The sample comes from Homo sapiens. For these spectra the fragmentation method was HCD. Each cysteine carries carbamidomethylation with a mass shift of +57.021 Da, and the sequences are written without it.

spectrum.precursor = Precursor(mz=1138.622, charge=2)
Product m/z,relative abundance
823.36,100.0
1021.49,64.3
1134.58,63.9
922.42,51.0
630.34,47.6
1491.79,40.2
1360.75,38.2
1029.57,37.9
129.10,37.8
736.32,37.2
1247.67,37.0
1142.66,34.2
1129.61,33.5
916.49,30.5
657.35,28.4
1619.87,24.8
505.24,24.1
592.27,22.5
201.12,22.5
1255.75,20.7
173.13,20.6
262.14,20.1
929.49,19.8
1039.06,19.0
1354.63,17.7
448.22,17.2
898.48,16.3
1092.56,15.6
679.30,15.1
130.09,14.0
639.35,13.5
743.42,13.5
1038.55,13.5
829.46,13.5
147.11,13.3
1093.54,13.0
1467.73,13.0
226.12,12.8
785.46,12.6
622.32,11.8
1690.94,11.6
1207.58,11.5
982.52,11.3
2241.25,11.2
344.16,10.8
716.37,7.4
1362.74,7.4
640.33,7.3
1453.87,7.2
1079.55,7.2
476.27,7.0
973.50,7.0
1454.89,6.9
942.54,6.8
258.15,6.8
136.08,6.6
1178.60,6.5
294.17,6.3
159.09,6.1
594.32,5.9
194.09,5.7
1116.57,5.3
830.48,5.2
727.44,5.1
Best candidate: SLLGTNAKMLIIVVSGSSGWDK
Confidence: very strong
Chemical formula: C101H170N26O31S
Protein: Histamine N-methyltransferase (HNMT, P50135)
Measured neutral mass: 2275.229 Da
Order not fixed by the main ion series: S1-L2, L3-N6
Assigned peaks:
129.10 → y1-H2O
130.09 → y1-NH3
147.11 → y1
159.09 → immonium W
173.13 → a2
201.12 → b2
262.14 → y2
344.16 → internal-GTNA
448.22 → y3
505.24 → y4
592.27 → y5
639.35 → b7-H2O
640.33 → b7-NH3
657.35 → b7
679.30 → y6
727.44 → b14^2+
736.32 → y7
785.46 → b8
823.36 → y8
898.48 → b9-H2O
916.49 → b9
922.42 → y9
973.50 → y19-NH3^2+
1021.49 → y10
1029.57 → b10
1038.55 → y20^2+
1039.06 → y20^2+ isotope
1116.57 → y11-H2O
1129.61 → precursor-H2O^2+
1134.58 → y11
1142.66 → b11
1247.67 → y12
1255.75 → b12
1360.75 → y13
1453.87 → b14
1491.79 → y14
1619.87 → y15
1690.94 → y16